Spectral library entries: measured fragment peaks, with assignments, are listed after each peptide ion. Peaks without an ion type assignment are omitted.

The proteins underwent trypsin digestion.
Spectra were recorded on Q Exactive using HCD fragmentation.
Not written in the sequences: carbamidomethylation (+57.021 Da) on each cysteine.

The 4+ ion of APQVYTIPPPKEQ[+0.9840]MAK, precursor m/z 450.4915
195.113|15% = internal PP, 200.139|10% = y(2)-H2O, 218.151|15% = y(2), 226.119|76% = internal PQ, 226.154|19% = internal PK, 297.155|22% = b(3), 323.208|13% = internal PPK, 325.187|49% = internal PQV
342.848|10% = y(9)+++, 349.192|12% = y(3), 368.229|14% = a(4), 396.225|34% = b(4), 416.716|37% = y(7)++, 465.243|100% = y(8)++, 478.234|11% = y(4), 488.253|11% = internal PQVY
513.769|25% = y(9)++, 531.296|11% = a(5), 559.290|15% = b(5), 581.293|11% = internal PPKEQ[+0.9840], 589.261|10% = y(5)-H2O, 607.277|21% = y(5), 615.283|12% = internal PKEQ[+0.9840]M, 642.326|24% = b(6)-H2O
660.336|15% = b(6), 686.319|17% = internal PKEQ[+0.9840]MA, 712.334|12% = internal PPKEQ[+0.9840]M, 735.372|25% = y(6), 832.426|82% = y(7), 929.479|38% = y(8)
Confidence: almost certain, 99%